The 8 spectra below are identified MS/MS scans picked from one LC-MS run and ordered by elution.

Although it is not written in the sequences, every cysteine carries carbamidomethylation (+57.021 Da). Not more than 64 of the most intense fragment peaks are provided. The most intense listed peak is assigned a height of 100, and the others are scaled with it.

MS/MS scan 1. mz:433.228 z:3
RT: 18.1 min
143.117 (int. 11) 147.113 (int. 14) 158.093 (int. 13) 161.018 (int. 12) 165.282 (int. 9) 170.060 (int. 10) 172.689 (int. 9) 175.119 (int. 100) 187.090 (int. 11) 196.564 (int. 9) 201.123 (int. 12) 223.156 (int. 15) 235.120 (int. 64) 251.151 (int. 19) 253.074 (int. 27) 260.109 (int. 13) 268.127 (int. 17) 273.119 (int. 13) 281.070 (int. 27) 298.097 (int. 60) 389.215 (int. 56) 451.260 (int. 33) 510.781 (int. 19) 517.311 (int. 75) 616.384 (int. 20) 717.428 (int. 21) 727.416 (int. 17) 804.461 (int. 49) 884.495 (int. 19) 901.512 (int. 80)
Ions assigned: y_1 +R 175.119 | y_3 +VD 389.215 | y_4 +K 517.311 | y_5 +V 616.384 | y_6 +T 717.428 | y_7 +S 804.461 | y_8 +P 901.512 | y_8^2 451.260 | b_2 +VC 260.109 | y_1-NH3 158.093 | y_2-NH3 273.119 | y_8-NH3 884.495 | y_9-H2O^2 510.781 | int TV 201.123 | int HP 235.120 | int CH 298.097
What it could be:
- VCHPSTVKVDR [firm]
PTMs: only the fixed ones | Cleavages seen: 8 of 10 | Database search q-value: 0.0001 | Measured neutral mass: 1296.662 Da

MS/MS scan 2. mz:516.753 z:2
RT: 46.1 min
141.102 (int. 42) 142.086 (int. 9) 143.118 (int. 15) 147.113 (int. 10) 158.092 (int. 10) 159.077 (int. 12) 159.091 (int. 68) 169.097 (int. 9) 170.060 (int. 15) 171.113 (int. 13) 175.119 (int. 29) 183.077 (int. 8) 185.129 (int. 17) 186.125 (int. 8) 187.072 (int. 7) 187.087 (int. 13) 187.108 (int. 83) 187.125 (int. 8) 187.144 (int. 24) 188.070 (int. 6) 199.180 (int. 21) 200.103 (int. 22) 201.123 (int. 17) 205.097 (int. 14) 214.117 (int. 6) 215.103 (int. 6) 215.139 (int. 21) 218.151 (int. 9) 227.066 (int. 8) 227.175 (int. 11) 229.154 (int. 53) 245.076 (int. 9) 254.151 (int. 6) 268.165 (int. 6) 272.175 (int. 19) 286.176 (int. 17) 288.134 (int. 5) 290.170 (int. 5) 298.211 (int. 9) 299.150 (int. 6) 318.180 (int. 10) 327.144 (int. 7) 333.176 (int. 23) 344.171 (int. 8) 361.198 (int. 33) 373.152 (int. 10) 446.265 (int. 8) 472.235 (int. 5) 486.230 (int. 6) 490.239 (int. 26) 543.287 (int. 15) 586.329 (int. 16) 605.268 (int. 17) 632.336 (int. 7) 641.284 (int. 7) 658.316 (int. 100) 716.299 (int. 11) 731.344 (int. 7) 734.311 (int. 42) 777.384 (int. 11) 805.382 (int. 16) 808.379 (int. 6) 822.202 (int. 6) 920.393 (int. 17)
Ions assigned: y_1 +K 147.113 | y_2 +A 218.151 | y_3 +D 333.176 | y_4 +I 446.265 | y_5 +W 632.336 | b_2 +DV 215.103 | y_2-NH3 201.123 | a_2 187.108 | int GEW 373.152 | Imm-W 159.091
What it could be:
- DVGEWIDAK [firm]
PTMs: none | Cleavages seen: 6 of 8 | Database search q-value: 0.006 | Measured neutral mass: 1031.491 Da

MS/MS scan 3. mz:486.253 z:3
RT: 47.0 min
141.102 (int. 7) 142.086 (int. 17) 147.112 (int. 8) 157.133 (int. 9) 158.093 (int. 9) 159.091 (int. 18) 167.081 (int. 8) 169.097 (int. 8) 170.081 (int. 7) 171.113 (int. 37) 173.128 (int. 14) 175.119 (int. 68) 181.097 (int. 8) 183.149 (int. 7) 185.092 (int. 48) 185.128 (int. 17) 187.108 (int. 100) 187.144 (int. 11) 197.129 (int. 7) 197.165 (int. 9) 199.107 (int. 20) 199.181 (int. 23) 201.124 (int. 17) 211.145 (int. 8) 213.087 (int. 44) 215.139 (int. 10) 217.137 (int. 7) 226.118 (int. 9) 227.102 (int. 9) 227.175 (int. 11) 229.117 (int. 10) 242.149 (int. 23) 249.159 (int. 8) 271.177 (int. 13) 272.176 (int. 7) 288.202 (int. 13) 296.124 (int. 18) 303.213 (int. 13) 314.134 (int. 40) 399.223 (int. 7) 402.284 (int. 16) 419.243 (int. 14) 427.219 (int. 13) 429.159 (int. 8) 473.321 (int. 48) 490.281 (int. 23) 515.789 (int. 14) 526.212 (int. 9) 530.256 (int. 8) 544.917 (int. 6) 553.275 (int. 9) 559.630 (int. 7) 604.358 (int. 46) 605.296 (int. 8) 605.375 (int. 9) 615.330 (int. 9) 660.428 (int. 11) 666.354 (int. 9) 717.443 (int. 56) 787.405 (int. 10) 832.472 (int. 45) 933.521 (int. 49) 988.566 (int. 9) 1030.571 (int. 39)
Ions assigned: y_1 +R 175.119 | y_2 +K 303.213 | y_3 +V 402.284 | y_4 +A 473.321 | y_5 +M 604.358 | y_6 +L 717.443 | y_7 +D 832.472 | y_8 +T 933.521 | y_9 +P 1030.571 | y_9^2 515.789 | y_1-NH3 158.093 | a_2 187.108 | int AV 171.113 | int PT-H2O 181.097 | int PD-CO 185.092 | int VP 197.129 | int PT 199.107 | int DL-CO 201.124 | int PD 213.087 | int DL 229.117 | int DPT-H2O 296.124 | int DPT 314.134 | int PTDL 427.219 | int DPTD 429.159 | int PDPTD 526.212
What it could be:
- DVPDPTDLMAVKR [firm]
PTMs: none | Cleavages seen: 9 of 12 | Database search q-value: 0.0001 | Measured neutral mass: 1455.737 Da

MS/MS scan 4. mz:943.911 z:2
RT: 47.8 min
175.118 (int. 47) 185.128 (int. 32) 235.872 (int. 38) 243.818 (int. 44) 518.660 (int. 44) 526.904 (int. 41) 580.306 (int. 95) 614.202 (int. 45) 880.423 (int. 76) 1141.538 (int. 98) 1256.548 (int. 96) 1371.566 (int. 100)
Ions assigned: y_1 +R 175.118 | y_4 +IEY 580.306 | y_8 880.423 | y_11 +GGF 1141.538 | y_12 +D 1256.548 | y_13 +D 1371.566
What it could be:
- GSSNGLDDGGFGAGDIEYR [good]
PTMs: none | Cleavages seen: 6 of 18 | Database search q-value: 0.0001 | Measured neutral mass: 1885.807 Da

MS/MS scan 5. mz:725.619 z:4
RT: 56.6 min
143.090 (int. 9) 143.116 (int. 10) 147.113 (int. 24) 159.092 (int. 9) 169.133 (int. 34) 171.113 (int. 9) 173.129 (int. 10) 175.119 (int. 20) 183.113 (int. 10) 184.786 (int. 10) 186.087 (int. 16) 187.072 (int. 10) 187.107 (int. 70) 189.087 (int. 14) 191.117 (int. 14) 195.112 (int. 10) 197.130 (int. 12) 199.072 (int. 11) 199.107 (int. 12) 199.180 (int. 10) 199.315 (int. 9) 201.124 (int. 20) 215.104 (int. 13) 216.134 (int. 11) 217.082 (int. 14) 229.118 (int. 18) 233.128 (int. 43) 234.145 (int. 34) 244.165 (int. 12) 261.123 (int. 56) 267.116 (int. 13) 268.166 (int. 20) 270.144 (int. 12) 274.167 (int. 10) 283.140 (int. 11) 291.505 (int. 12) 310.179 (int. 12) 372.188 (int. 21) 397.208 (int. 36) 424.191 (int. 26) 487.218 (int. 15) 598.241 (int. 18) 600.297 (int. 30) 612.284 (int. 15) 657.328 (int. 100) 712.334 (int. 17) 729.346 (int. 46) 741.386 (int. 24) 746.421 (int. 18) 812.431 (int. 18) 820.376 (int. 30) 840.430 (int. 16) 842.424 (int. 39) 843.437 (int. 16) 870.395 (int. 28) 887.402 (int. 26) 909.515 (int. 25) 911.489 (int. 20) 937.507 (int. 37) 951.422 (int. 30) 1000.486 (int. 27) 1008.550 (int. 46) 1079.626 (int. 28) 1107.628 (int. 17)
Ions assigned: y_1 +K 147.113 | y_2 +S 234.145 | y_3 +Y 397.208 | y_3^2 199.107 | y_5 +PY 657.328 | y_6 +Y 820.376 | y_7 +M 951.422 | y_22^3 843.437 | b_4 372.188 | b_5 +D 487.218 | b_6 +L 600.297 | b_7 +E 729.346 | b_8 +I 842.424 | y_2-H2O 216.134 | int PVA 268.166
What it could be:
- AGDKDLEIPVAVRPTSEAVMYPYYSK [good]
PTMs: none | Cleavages seen: 11 of 25 | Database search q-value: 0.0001 | Measured neutral mass: 2898.447 Da

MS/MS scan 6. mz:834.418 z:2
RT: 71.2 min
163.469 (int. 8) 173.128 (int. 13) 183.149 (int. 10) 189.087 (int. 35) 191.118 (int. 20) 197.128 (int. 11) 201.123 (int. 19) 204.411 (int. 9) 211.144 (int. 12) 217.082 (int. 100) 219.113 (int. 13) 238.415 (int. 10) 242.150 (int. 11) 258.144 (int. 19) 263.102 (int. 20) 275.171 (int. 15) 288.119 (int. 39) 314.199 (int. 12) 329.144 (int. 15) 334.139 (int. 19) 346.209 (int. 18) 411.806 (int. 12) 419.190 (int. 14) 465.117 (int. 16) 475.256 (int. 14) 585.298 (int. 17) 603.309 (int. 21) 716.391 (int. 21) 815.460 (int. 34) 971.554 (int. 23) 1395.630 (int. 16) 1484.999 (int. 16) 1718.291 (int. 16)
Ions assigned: y_2 +QK 275.171 | y_3 +A 346.209 | y_4 +E 475.256 | y_5 +Q 603.309 | y_6 +L 716.391 | y_7 +V 815.460 | y_9 +GV 971.554 | b_2 +SE 217.082 | b_3 +A 288.119 | y_2-NH3 258.144 | y_5-H2O 585.298 | a_2 189.087 | int AF-CO 191.118 | int AF 219.113 | int LQ 242.150 | int FD 263.102 | int QEA 329.144 | int AFD 334.139 | int DFGV 419.190
What it could be:
- SEAFDFGVVLQEAQK [firm]
PTMs: none | Cleavages seen: 9 of 14 | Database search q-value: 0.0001 | Measured neutral mass: 1666.821 Da

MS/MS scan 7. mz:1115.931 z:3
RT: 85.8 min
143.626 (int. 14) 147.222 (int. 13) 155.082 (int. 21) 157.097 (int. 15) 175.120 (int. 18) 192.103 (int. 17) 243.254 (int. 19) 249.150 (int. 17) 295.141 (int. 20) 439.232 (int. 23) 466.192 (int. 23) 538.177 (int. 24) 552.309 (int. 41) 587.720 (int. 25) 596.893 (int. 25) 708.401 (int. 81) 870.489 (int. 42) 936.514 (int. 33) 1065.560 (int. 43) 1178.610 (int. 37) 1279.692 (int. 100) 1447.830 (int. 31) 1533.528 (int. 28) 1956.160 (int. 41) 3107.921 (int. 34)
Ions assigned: y_1 +R 175.120 | y_3 +YT 439.232 | y_4 +L 552.309 | y_6 +GV 708.401 | y_8 +LD 936.514 | y_9 +E 1065.560 | y_11 +TL 1279.692 | b_8 870.489 | int GV 157.097
What it could be:
- SLKEVAIEIPSQSAITADNVTLELDGVLYTR [good]
PTMs: none | Cleavages seen: 8 of 30 | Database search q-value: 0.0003 | Measured neutral mass: 3344.771 Da

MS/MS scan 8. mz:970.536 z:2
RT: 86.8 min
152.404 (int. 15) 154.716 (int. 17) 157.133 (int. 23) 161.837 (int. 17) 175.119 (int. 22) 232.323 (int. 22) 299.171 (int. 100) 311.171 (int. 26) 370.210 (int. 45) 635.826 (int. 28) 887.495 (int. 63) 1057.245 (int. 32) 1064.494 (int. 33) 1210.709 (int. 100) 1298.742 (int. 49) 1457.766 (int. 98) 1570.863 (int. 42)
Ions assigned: y_1 +R 175.119 | y_8 887.495 | y_11 +PLI 1210.709 | y_13 +CS 1457.766 | y_14 +L 1570.863 | b_3 +ALN 299.171 | b_4 +A 370.210 | a_2 157.133
What it could be:
- ALNALCSPLIAELNTALR [good]
PTMs: only the fixed ones | Cleavages seen: 6 of 17 | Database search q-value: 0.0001 | Measured neutral mass: 1939.057 Da

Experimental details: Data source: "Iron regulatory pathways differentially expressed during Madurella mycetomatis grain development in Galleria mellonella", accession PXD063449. The specimen is from Madurella mycetomatis. Mycelia grown 7 days in iron-deplete medium, ground in liquid nitrogen, SDS lysis, FASP tryptic digest; 250 ng peptides on Dionex RSLCnano with Q Exactive, 2 h 13 min gradient, Top15 DDA; Proteome Discoverer search. The sample: strain: MM55; material: mycelia; treatment: iron limitation; time: 7 days; medium: iron-deplete yeast nitrogen base with glucose and glutamine, pH 6.5; extract: SDS lysate, FASP tryptic digest. The sample was digested using trypsin. Instrument used: Q Exactive. Fragmentation used: HCD.